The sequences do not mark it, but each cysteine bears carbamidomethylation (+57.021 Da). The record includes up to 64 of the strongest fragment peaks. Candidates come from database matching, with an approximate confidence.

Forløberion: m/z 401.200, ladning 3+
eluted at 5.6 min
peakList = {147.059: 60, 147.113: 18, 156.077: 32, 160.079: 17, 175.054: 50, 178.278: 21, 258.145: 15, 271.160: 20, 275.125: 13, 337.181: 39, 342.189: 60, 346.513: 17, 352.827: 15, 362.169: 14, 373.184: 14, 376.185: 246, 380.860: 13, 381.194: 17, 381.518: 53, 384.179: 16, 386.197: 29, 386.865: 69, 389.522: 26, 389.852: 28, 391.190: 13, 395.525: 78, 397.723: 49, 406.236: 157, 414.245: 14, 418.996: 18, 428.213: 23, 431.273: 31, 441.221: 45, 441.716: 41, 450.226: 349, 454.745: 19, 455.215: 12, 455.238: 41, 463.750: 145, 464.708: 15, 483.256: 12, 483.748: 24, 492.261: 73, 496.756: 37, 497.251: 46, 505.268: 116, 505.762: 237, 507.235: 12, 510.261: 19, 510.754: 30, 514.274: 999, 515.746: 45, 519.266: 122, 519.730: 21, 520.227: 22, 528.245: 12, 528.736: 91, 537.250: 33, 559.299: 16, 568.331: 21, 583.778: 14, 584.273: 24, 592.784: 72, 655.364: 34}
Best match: (+43.01)-MTDRSHRQK [good]
PTMs: carbamylation on the N-terminus | Formula: C46H80N20O16S | Theoretical neutral mass: 1200.5782 Da | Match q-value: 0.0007 | Precursor neutral mass: 1200.578 Da
Peaks accounted for: 147.059 is a1, 147.113 is y1, 175.054 is b1, 258.145 is y2-NH3, 271.160 is y6(3+), 373.184 is internal-TDR, 395.525 is parent-NH3(3+), 397.723 is y6-NH3(2+), 406.236 is y6(2+), 414.245 is y3-NH3, 431.273 is y3, 454.745 is y7-H2O(2+), 455.238 is y7-NH3(2+), 463.750 is y7(2+), 505.268 is y8-H2O(2+), 505.762 is y8-NH3(2+), 514.274 is y8(2+), 519.730 is b8-NH3(2+), 520.227 is b8-NH3(2+) iso1, 528.245 is b8(2+), 568.331 is y4, 655.364 is y5

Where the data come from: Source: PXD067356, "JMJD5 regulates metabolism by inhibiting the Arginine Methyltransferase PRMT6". The study covers Homo sapiens and Mus musculus. The sample: genotype: JMJD5 catalytically dead mutant. The digest was prepared with trypsin. The fragmentation method was HCD, and the measurements were made on Orbitrap Fusion Lumos.